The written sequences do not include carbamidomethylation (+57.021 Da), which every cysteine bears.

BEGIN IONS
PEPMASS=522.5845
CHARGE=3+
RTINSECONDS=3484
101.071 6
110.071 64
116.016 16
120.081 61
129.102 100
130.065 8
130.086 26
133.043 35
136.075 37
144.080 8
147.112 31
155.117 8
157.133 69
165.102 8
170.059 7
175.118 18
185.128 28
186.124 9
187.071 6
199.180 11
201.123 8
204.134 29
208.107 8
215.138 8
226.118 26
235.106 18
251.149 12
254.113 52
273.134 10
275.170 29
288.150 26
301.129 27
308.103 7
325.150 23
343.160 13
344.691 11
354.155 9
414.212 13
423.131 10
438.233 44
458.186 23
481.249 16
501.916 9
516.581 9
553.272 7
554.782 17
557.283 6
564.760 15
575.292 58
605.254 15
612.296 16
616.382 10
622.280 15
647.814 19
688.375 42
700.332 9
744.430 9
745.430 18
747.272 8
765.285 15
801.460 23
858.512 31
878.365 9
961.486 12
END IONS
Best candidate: (fo)-DKADFCIIHYAGK (fairly confident, 90%)
Formula: C70H104N18O21S; Intensity explained: 73%; Bond coverage: 11 of 12; Stretches of unproven order: D1-K2
Matched peaks: 110.071: immonium H, 120.081: immonium F, 129.102: y1-H2O, 130.086: y1-NH3, 133.043: immonium C(cam), 136.075: immonium Y, 147.112: y1, 186.124: y2-H2O, 187.071: internal AD, 204.134: y2, 235.106: internal YA, 251.149: internal IH, 254.113: b2-H2O, 273.134: internal HY-CO, 275.170: y3, 288.150: y5 2+, 301.129: internal HY, 308.103: internal FC, 325.150: b3-H2O, 343.160: b3, 344.691: y6 2+, 414.212: internal IHY, 423.131: internal DFC, 438.233: y4, 458.186: b4, 481.249: y8 2+, 516.581: p-H2O 3+, 554.782: y9 2+, 564.760: b9 2+, 575.292: y5, 605.254: b5, 612.296: y10 2+, 647.814: y11 2+, 688.375: y6, 747.272: b6-H2O, 765.285: b6, 801.460: y7, 878.365: b7, 961.486: y8

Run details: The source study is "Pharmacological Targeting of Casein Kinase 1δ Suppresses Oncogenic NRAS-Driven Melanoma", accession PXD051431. The biological material was derived from Homo sapiens. The study asks how oncogenic NRAS Q61 mutants are stabilised in melanoma and identifies CK1δ and the deubiquitinase USP46 as regulators. Tandem affinity purification coupled to mass spectrometry was used to find interactors of FLAG-S-tagged NRAS Q61R and USP46, compared with an empty vector control, in melanoma cells. Sample details: material: cells; treatment: bait: FLAG-S-USP46; extract: tandem affinity purification (anti-FLAG then S-protein). Digestion of the proteins employed trypsin. Tandem mass spectra were obtained on Q Exactive by means of HCD fragmentation.